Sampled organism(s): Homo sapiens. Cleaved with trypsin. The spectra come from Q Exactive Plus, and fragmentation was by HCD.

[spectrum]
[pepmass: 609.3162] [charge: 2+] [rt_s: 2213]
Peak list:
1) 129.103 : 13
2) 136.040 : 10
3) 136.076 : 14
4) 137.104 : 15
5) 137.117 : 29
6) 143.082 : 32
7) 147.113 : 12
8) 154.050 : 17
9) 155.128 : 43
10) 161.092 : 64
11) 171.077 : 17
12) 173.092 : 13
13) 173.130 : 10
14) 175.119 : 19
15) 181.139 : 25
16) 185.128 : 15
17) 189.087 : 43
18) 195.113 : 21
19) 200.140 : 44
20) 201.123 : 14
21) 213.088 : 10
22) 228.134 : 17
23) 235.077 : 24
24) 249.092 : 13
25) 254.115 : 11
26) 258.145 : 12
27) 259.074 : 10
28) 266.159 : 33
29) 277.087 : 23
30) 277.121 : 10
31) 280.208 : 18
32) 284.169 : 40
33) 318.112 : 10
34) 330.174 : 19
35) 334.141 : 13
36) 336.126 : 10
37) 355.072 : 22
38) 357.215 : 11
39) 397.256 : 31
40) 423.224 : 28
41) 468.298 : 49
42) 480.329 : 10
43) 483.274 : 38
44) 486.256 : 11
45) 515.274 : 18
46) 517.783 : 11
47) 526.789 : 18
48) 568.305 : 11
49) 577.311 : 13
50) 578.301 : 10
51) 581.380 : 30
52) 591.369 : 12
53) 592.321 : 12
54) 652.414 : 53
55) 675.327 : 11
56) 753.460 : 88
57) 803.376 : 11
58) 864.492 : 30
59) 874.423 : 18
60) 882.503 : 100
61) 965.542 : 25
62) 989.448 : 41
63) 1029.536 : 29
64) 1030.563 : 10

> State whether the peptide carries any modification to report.
Yep: oxidation on M3 and a heavy SILAC label on K11.

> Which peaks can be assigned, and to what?
137.117 (y1-H2O), 155.128 (y1), 161.092 (a2), 171.077 (b2-H2O), 173.092 (internal TA), 185.128 (internal AL), 189.087 (b2), 235.077 (internal SM(ox)), 249.092 (internal M(ox)E-CO), 259.074 (internal M(ox)E-H2O), 266.159 (y2-H2O), 277.087 (internal M(ox)E), 284.169 (y2), 318.112 (b3-H2O), 336.126 (b3), 357.215 (internal TALA), 397.256 (y3), 468.298 (y4), 483.274 (y9-CH4SO^2+), 515.274 (y9^2+), 577.311 (precursor-CH4SO^2+), 581.380 (y5), 652.414 (y6), 753.460 (y7), 803.376 (b8-H2O), 864.492 (y8-H2O), 882.503 (y8), 965.542 (y9-CH4SO), 1029.536 (y9)

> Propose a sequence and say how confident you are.
1) TSM(ox)ETALALEK(+8)	0.99

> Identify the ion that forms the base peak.
The ion y8 accounts for m/z 882.503: the last 8 residues (ETALALEK), charge 1+.

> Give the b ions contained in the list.
b2 and b3.

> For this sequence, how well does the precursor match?
The expected m/z is 609.3123, making the error +6.4 ppm.